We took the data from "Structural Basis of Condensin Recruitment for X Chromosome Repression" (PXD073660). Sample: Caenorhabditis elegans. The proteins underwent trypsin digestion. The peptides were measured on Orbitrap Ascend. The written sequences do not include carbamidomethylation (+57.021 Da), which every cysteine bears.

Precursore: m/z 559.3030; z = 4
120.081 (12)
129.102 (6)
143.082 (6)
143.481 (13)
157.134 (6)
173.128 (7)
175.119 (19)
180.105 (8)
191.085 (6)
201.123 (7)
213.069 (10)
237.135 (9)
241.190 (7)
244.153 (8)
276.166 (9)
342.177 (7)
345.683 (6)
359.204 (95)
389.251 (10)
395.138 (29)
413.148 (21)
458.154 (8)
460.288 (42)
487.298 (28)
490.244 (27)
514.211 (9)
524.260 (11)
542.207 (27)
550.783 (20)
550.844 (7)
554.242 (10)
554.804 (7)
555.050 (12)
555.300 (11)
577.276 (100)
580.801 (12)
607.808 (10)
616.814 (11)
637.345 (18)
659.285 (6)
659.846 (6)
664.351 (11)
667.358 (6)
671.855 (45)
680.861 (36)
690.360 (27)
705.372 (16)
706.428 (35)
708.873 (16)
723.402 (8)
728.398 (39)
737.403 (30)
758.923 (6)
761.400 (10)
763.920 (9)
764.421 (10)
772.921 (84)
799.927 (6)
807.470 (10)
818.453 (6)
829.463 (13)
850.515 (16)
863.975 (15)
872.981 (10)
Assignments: 175.119: y1+ +R, 359.204: y3+ +PS, 180.105: y3++, 490.244: y4+ +M, 577.276: y5+ +S, 690.360: y6+ +L, 345.683: y6++, 761.400: y7+ +A, 524.260: b9++, 580.801: b10++ +L, 637.345: b11++ +L, 680.861: b12++ +S, 737.403: b13++ +L, 772.921: b14++ +A, 829.463: b15++ +L, 872.981: b16++ +S, 342.177: y3-NH3+, 671.855: b12-H2O++, 728.398: b13-H2O++, 763.920: b14-H2O++, 863.975: b16-H2O++, 554.804: precursor-H2O++++, 555.050: precursor-NH3++++, 173.128: int. LS-CO, 201.123: int. LS, 237.135: int. VH, 555.300: precursor-NH3++++ isotope, 764.421: b14-H2O++ isotope
Suggested sequence: KVHINGCHTLLSLALSMPSR
How sure: secure
Formula: C96H164N30O27S2 | Precursor error: +0.2 ppm | Explained intensity: 60% | Bonds covered: 10 of 19 | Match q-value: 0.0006 | Residues the ladder does not order: K1-T9, P18-S19